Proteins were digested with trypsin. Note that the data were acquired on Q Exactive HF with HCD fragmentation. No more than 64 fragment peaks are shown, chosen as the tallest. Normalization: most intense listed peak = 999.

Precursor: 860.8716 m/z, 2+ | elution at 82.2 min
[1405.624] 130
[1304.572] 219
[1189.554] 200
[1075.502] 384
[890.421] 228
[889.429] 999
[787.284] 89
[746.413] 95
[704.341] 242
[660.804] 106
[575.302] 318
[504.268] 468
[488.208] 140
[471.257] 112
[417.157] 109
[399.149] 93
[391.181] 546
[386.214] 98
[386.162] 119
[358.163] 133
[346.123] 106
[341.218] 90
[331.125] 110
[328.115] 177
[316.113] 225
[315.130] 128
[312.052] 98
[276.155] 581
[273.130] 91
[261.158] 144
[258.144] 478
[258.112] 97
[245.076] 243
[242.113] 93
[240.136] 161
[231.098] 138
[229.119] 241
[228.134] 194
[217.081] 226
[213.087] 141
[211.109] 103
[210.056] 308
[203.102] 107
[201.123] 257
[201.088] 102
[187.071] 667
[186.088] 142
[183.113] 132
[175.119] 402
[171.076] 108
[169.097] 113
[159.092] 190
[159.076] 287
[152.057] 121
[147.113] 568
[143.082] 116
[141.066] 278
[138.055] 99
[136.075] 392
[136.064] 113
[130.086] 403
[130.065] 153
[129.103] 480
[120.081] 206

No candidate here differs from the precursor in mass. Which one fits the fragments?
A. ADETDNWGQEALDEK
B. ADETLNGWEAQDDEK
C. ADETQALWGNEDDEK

Choice A (ADETDNWGQEALDEK). Ion types: b and y; matched: 14 for A, 8 for B and 8 for C.

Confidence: confident, 99%
Assignments:
129.10 y1-H2O
130.09 y1-NH3
147.11 y1
159.08 a2
159.09 W immonium
186.09 int GQ
187.07 b2
201.09 int EA
201.12 int LD-CO
203.10 int ET-CO
213.09 int ET-H2O
217.08 int TD
229.12 int LD
231.10 int ET
245.08 int DE
258.14 y2-H2O
276.16 y2
315.13 int GQE
316.11 b3
328.12 int DET-H2O
331.13 int TDN
346.12 int DET
358.16 int LDE
391.18 y3
399.15 b4-H2O
417.16 b4
504.27 y4
575.30 y5
704.34 y6
889.43 y8
1075.50 y9
1189.55 y10
1304.57 y11
1405.62 y12